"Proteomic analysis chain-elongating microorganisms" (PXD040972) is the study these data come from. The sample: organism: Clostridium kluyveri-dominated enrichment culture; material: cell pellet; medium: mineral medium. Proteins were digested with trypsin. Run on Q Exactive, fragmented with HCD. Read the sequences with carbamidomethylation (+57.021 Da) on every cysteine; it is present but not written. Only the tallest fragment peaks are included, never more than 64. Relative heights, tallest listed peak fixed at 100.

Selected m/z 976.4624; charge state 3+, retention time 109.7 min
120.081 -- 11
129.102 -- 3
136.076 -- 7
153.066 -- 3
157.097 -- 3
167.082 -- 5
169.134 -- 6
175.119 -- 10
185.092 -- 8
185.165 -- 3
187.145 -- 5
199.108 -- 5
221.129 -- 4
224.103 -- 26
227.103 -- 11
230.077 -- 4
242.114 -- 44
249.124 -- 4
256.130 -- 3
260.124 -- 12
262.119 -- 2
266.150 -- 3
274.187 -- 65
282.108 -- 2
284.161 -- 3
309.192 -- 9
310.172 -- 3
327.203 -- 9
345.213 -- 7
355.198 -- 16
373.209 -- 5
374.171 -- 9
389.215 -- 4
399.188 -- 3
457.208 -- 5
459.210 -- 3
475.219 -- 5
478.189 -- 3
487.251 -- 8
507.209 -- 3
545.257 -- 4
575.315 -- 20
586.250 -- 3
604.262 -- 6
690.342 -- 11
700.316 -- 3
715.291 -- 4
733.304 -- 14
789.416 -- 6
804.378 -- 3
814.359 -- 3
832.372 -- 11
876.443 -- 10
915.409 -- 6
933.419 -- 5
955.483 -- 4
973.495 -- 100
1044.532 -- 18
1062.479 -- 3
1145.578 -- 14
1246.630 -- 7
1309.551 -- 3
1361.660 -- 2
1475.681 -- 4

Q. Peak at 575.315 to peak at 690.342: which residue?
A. The step is 115.027; aspartate (D) has residue mass 115.027 and matches it.

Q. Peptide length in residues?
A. The peptide has 27 residues.

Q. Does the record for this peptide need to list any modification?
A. No, none.

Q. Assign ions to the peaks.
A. y9 at 973.495; y2 at 274.187; b3-H2O at 242.114; y5 at 575.315; y10 at 1044.532; b4-H2O at 355.198; y11 at 1145.578; internal PEFTEE at 733.304; b3 at 260.124; internal PE at 227.103; imm. F at 120.081; y6 at 690.342; y1 at 175.119; y8 at 876.443; internal PEF at 374.171; internal PS at 185.092; y9++ at 487.251; a4 at 345.213; y12 at 1246.630; y7 at 789.416; internal PEFTE at 604.262; b4 at 373.209; internal PEFT at 475.219; internal PS-H2O at 167.082; internal PE-CO at 199.108; y3 at 389.215; internal ND at 230.077; internal FT at 249.124; internal FT-CO at 221.129; y9-H2O at 955.483; internal PS-CO at 157.097; internal PSV at 284.161; internal PSVD at 399.188; internal PSV-H2O at 266.150; internal EFTE at 507.209; internal TEEV at 459.210; internal APS at 256.130; y13 at 1361.660; internal FN at 262.119

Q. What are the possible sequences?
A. ASTIPEFTEEVTFNDTTAPSVDSVDVR (99%)

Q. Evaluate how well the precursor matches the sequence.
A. Computed m/z 976.4646, giving -2.3 ppm error.